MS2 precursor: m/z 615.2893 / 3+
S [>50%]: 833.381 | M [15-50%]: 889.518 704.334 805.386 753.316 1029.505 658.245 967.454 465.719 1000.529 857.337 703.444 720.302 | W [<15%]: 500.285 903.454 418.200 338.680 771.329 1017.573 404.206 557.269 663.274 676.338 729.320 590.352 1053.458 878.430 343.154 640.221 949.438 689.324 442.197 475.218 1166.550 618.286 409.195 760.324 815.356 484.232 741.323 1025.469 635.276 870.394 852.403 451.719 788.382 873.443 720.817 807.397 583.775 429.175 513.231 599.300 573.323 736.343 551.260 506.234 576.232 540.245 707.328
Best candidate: GIDRDFEPVLSM[+15.9949]TPLN with an aluminium ion in place of three protons (+23.958 Da) (unlocalised)
Confidence: long shot
Close rivals: -
Neutral mass: 1842.846 Da
Explained peaks: {"704.334": "b6", "857.337": "b7", "557.269": "b5", "676.338": "a6", "1053.458": "b9", "1166.550": "b10", "618.286": "b11-H2O++", "1025.469": "a9", "873.443": "y8-NH3", "583.775": "b10++", "429.175": "b7++", "540.245": "b5-NH3"}

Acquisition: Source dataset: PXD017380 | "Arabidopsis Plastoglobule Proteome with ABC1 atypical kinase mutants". The specimen is from Arabidopsis thaliana. The sample: strain: Col-0; time: 2.5 weeks growth; medium: soil, 16 hour photoperiod. Proteins were cut into peptides with trypsin. The experiment used Q Exactive as its mass spectrometer.